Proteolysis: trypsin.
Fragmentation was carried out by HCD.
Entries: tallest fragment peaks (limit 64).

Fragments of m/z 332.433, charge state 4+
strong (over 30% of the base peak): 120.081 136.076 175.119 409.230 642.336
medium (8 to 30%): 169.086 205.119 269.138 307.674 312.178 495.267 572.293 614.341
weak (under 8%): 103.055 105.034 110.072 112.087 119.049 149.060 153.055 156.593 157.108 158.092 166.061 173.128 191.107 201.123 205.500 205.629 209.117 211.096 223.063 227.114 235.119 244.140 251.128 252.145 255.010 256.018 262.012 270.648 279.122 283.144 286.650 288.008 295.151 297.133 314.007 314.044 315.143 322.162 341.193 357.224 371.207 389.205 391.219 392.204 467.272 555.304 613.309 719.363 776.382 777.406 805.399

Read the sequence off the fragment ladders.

The neutral mass calculated from the precursor m/z 332.433 and charge 4+ is 1325.703 Da.

Series: y; read from: C-terminus; start: water plus a proton (19.018):
y1 175.119: +156.101 = R
y2 312.178: +137.059 = H
y3 409.230: +97.052 = P
y4 572.293: +163.063 = Y
y5 719.363: +147.070 = F
y6 776.382: +57.019 = G
Step from the final y ion to the whole peptide (MH+): 550.33 = a gap that this step does not resolve

Series: b; read from: N-terminus; start: a proton (1.007):
b2 201.123: +200.116 = a gap that may be L/I + S, or T + V (this step gives no order)
b3 357.224: +156.101 = R

The complement of y 776.382 lies 194.11 from b 357.224: possibly P + P

Reading, N- to C-terminus: (200.116 Da)R(194.11 Da)GFYPHR (unresolved stretches are given as masses).

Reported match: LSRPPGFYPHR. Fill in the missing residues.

LS weighs 200.116, for the gap of 200.116.
PP weighs 194.106, for the gap of 194.11.
Calculated mass 1325.699 Da; observed 1325.703 Da.

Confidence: confident, 99%
Peaks accounted for: 175.119 -> y1, 312.178 -> y2, 156.593 -> y2²⁺, 409.230 -> y3, 205.119 -> y3²⁺, 572.293 -> y4, 286.650 -> y4²⁺, 719.363 -> y5, 776.382 -> y6, 201.123 -> b2, 357.224 -> b3, 157.108 -> y1-H2O, 158.092 -> y1-NH3, 295.151 -> y2-NH3, 391.219 -> y3-H2O, 392.204 -> y3-NH3, 173.128 -> a2, 235.119 -> int(PH), 244.140 -> int(SR), 341.193 -> int(SRP), 110.072 -> imm. H, 112.087 -> imm. R-NH3, 120.081 -> imm. F, 136.076 -> imm. Y